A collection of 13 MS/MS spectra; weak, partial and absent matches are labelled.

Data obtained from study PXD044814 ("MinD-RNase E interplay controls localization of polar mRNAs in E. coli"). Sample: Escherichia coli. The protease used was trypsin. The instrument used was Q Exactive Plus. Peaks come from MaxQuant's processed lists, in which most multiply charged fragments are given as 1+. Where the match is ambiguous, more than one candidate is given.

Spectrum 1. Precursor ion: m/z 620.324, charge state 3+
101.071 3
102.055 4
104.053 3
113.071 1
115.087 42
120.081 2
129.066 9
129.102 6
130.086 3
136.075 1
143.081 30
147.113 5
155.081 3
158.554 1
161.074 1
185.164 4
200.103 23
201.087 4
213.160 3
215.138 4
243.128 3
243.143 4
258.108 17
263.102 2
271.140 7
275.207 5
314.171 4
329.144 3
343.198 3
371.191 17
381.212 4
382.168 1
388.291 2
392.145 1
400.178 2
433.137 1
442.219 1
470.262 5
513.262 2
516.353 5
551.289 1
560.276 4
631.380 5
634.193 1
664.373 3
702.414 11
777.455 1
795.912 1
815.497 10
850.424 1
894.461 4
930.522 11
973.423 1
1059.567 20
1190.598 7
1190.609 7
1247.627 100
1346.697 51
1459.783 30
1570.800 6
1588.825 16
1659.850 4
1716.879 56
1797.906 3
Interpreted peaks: {"147.113": "y1", "275.207": "y2", "388.291": "y3", "516.353": "y4", "631.380": "y5", "702.414": "y6", "815.497": "y7", "930.522": "y8", "1059.567": "y9", "1190.609": "y10", "1247.627": "y11", "1346.697": "y12", "1459.783": "y13", "1588.825": "y14", "1659.850": "y15", "1716.879": "y16", "894.461": "y17²⁺", "143.081": "b2", "200.103": "b3", "271.140": "b4", "400.178": "b5", "513.262": "b6", "129.102": "y1-H2O", "130.086": "y1-NH3", "343.198": "y6-NH3²⁺", "1570.800": "y14-H2O", "850.424": "y16-NH3²⁺", "382.168": "b5-H2O", "115.087": "a2", "243.143": "a4", "129.066": "internal AG", "185.164": "internal LV-CO", "201.087": "internal AE", "213.160": "internal LV", "258.108": "internal GAE", "314.171": "internal AEL", "329.144": "internal AGAE", "371.191": "internal GAEL", "433.137": "internal GMED", "101.071": "Q immonium", "102.055": "E immonium", "104.053": "M immonium"}
Sequence: AAGAELVGMEDLADQIKK 99%
Elemental formula: C79H135N21O28S; Organism: Escherichia coli; Measured neutral mass: 1857.950 Da

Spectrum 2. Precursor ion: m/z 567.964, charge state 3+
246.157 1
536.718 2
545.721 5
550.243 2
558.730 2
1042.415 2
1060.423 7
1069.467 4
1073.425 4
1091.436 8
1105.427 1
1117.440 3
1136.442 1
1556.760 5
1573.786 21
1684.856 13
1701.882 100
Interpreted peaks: {"1573.786": "y13", "1556.760": "y13-NH3", "1701.882": "precursor"}
Sequence: KM(ox)PESIRNM(ox)ITPPR 60%
Measured neutral mass: 1700.870 Da

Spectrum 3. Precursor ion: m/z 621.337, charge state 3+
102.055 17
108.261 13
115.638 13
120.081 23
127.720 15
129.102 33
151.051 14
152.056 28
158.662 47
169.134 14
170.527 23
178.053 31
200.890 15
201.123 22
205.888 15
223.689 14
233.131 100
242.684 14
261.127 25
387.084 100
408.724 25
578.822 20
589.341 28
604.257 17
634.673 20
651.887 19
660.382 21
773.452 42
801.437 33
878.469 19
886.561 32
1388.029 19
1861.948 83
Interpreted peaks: {"589.341": "y6", "660.382": "y7", "773.452": "y8", "886.561": "y9", "651.887": "y13²⁺", "801.437": "y16²⁺", "261.127": "b2", "233.131": "a2"}
Sequence: M(ox)LNNAMSVVILAAGKGTR 90%
Elemental formula: C78H140N24O24S2; Organism: Escherichia coli; Measured neutral mass: 1860.989 Da

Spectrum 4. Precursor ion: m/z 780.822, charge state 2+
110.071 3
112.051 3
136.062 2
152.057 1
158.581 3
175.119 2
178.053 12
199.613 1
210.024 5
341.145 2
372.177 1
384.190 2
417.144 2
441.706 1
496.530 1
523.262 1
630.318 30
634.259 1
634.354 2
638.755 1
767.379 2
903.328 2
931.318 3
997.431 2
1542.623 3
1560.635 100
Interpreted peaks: {"175.119": "y1", "630.318": "y6", "767.379": "y7", "384.190": "y7²⁺", "441.706": "y8²⁺", "997.431": "y9", "417.144": "b4", "931.318": "b8", "903.328": "a8", "1560.635": "precursor", "110.071": "H immonium"}
Sequence: (pyro)-QSSMFDDHPASAER 90%
Elemental formula: C64H93N19O25S; Organism: Escherichia coli; Measured neutral mass: 1559.629 Da

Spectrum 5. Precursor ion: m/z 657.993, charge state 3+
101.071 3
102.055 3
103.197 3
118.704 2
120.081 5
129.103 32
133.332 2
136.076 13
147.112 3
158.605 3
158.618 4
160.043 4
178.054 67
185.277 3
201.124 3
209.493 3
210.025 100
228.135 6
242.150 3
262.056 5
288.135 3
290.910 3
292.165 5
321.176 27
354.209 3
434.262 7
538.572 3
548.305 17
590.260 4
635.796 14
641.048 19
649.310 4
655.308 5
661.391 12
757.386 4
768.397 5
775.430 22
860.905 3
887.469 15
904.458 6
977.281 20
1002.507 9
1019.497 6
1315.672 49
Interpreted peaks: {"147.112": "y1", "321.176": "y3", "434.262": "y4", "548.305": "y5", "661.391": "y6", "775.430": "y7", "904.458": "y8", "292.165": "b2", "655.308": "b5", "768.397": "b6", "129.103": "y1-H2O", "590.260": "b10-H2O²⁺", "860.905": "b15-H2O²⁺", "102.055": "E immonium", "120.081": "F immonium", "136.076": "Y immonium"}
Sequence: YKFDTIADNENLNISSK 99%
Elemental formula: C86H134N22O31; Organism: Escherichia coli; Measured neutral mass: 1970.957 Da

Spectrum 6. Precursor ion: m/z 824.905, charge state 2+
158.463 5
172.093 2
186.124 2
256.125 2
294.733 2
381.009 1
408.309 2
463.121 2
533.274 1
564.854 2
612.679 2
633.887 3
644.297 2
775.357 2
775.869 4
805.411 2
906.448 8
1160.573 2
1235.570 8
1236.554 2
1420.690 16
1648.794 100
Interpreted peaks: {"805.411": "y7", "906.448": "y8", "1235.570": "y11", "1420.690": "y13", "775.357": "y14²⁺", "644.297": "b6", "1648.794": "precursor"}
Sequence: VEGKDDVTGEELTTR 90%
Elemental formula: C67H113N19O29; Organism: Escherichia coli; Measured neutral mass: 1647.795 Da

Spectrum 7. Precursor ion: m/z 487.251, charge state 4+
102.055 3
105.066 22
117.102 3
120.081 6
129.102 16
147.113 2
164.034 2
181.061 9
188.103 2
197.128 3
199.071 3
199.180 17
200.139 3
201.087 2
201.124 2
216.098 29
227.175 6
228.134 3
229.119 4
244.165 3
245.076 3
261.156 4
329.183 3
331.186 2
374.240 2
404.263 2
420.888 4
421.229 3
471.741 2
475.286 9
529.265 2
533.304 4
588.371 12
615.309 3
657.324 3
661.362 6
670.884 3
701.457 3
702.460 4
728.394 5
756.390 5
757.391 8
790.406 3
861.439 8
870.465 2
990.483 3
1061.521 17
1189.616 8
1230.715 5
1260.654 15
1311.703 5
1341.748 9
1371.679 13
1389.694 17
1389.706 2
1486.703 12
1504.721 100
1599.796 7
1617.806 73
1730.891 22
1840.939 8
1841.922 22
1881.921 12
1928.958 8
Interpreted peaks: {"147.113": "y1", "404.263": "y3", "533.304": "y4", "661.362": "y5", "331.186": "y5²⁺", "790.406": "y6", "861.439": "y7", "990.483": "y8", "1061.521": "y9", "1189.616": "y10", "1260.654": "y11", "420.888": "y11³⁺", "1389.694": "y12", "1504.721": "y13", "1617.806": "y14", "1730.891": "y15", "216.098": "b2", "329.183": "b3", "129.102": "y1-H2O", "1371.679": "y12-H2O", "1486.703": "y13-H2O", "1599.796": "y14-H2O", "1840.939": "y16-H2O", "1841.922": "y16-NH3", "199.071": "b2-NH3", "188.103": "a2", "199.180": "internal IL-CO", "200.139": "internal AK", "201.087": "internal EA", "201.124": "internal LD-CO", "227.175": "internal IL", "229.119": "internal LD", "245.076": "internal DE", "102.055": "E immonium"}
Sequence: SQILDEAKAEAEQERTK 99%
Elemental formula: C80H136N24O32; Organism: Escherichia coli; Measured neutral mass: 1944.975 Da

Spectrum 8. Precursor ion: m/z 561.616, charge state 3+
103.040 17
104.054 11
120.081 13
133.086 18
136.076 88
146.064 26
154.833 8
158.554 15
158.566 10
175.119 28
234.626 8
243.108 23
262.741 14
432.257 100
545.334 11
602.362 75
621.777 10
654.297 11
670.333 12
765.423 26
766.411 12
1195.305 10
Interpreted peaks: {"175.119": "y1", "432.257": "y4", "545.334": "y5", "602.362": "y6", "765.423": "y7", "243.108": "b2", "104.054": "M immonium", "136.076": "Y immonium"}
Sequence: NQILTMGC(cam)YGIGVTR 90%
Elemental formula: C71H119N21O22S2; Organism: Escherichia coli; Measured neutral mass: 1681.826 Da

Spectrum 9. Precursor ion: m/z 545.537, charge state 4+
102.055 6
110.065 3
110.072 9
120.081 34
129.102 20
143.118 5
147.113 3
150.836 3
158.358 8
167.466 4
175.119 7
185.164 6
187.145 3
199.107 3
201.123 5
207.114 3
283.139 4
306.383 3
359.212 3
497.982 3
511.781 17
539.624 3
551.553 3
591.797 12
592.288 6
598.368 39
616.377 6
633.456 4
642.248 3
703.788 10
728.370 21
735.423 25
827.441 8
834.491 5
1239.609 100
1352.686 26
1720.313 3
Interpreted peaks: {"175.119": "y1", "598.368": "y5", "735.423": "y6", "834.491": "y7", "511.781": "y9²⁺", "591.797": "y10²⁺", "1239.609": "y11", "1352.686": "y12", "728.370": "b6", "827.441": "b7", "283.139": "b3-NH3", "102.055": "E immonium", "110.072": "H immonium"}
Sequence: NGKWLEVLGC(cam)GMVHPNVLR 99%
Elemental formula: C96H155N29O25S2; Organism: Escherichia coli; Measured neutral mass: 2178.119 Da

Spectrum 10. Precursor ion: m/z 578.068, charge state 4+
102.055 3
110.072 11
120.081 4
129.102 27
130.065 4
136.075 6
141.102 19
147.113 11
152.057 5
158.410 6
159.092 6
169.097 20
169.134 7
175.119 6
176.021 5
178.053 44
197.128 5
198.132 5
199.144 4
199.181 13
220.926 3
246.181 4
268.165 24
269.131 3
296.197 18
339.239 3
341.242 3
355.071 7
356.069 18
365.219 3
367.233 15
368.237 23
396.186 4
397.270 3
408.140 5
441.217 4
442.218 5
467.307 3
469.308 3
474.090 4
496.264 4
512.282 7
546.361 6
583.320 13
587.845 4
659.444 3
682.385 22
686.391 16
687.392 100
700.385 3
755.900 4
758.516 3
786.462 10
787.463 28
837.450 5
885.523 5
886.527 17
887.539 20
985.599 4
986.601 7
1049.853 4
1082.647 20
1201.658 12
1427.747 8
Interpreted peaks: {"147.113": "y1", "512.282": "y4", "583.320": "y5", "682.385": "y6", "700.385": "b6", "837.450": "b7", "496.264": "b9²⁺", "1201.658": "b11", "1427.747": "b13", "129.102": "y1-H2O", "755.900": "b14-H2O²⁺", "199.181": "a2", "102.055": "E immonium", "110.072": "H immonium"}
Sequence: LIDKTEHPGPLPETVVAHLDK 90%
Elemental formula: C104H169N27O32; Organism: Escherichia coli; Measured neutral mass: 2308.243 Da

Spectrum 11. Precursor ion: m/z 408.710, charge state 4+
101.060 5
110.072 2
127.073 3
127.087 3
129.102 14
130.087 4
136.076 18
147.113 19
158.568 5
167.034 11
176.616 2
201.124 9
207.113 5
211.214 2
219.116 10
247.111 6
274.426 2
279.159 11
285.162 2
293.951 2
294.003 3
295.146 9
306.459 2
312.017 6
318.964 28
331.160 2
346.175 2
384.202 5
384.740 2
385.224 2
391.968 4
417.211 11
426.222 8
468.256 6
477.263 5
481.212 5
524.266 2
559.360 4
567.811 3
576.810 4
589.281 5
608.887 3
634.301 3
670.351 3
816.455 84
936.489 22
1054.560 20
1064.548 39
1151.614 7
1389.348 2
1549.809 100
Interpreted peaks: {"147.113": "y1", "559.360": "y5", "477.263": "y8²⁺", "1054.560": "y9", "1151.614": "y10", "247.111": "b2", "481.212": "b4", "129.102": "y1-H2O", "130.087": "y1-NH3", "936.489": "y8-NH3", "468.256": "y8-H2O²⁺", "346.175": "b3-CH4SO", "417.211": "b4-CH4SO", "219.116": "a2", "110.072": "H immonium", "136.076": "Y immonium"}
Sequence: M(ox)VYAPTQEHGKQVK 90%
Elemental formula: C71H114N20O22S; Organism: Escherichia coli; Measured neutral mass: 1630.811 Da

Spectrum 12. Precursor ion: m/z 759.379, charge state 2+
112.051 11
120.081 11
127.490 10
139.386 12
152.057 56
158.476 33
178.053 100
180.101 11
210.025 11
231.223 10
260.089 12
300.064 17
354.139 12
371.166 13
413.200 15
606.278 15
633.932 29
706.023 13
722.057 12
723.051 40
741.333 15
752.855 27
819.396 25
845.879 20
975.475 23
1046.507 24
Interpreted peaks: {"606.278": "y5", "819.396": "y8", "975.475": "y10", "1046.507": "y11", "260.089": "b3"}
Sequence: SGDVLAGVAAASSQER 90%
Elemental formula: C61H104N20O25; Organism: Escherichia coli; Measured neutral mass: 1516.743 Da

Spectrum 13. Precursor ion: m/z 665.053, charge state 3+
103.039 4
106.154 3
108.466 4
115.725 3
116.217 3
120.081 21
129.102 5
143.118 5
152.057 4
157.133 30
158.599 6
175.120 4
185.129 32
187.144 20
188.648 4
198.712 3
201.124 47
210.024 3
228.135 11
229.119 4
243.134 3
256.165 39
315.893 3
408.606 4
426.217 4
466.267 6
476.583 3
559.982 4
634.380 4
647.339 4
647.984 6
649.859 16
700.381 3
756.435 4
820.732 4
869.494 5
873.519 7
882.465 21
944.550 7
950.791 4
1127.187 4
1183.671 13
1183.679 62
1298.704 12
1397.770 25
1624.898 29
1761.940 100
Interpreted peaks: {"175.120": "y1", "873.519": "y8", "944.550": "y9", "1183.679": "y12", "1298.704": "y13", "649.859": "y13²⁺", "1397.770": "y14", "1624.898": "y16", "869.494": "y17²⁺", "185.129": "b2", "256.165": "b3", "466.267": "b5-NH3", "157.133": "a2", "201.124": "internal TV", "228.135": "internal IN", "243.134": "internal IE"}
Sequence: ALAINLVDPAAAGTVIEKAR 90%
Elemental formula: C88H153N25O27; Organism: Escherichia coli; Measured neutral mass: 1992.137 Da